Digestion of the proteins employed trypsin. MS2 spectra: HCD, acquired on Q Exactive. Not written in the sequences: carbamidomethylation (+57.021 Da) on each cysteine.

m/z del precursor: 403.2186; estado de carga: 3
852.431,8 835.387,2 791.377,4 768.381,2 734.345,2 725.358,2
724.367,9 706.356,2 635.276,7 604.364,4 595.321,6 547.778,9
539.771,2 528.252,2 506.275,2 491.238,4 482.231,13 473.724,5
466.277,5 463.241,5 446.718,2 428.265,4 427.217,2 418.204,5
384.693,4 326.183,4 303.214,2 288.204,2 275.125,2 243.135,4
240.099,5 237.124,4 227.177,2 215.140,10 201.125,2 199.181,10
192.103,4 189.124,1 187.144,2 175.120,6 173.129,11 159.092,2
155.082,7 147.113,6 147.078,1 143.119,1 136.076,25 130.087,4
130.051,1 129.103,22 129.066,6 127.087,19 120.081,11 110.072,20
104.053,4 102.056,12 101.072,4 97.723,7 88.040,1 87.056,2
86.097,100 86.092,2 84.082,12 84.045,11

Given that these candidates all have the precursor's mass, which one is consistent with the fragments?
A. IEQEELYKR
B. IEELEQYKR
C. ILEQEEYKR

Answer: C
b and y ion matches: 5 for A, 5 for B and 9 for C.

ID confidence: confident
Assigned peaks: y(1) = 175.12 | y(2) = 303.21 | y(3) = 466.28 | y(4) = 595.32 | y(5) = 724.37 | y(6) = 852.43 | y(7)++ = 491.24 | y(8)++ = 547.78 | b(2) = 227.18 | y(5)-H2O = 706.36 | y(6)-NH3 = 835.39 | y(6)-NH3++ = 418.20 | y(7)-H2O++ = 482.23 | a(2) = 199.18 | internal LE-CO = 215.14 | internal LE = 243.14 | imm E-H2O = 84.05 | imm K-NH3 = 84.08 | imm L/I = 86.10 | imm Q = 101.07 | imm E = 102.06 | imm Y = 136.08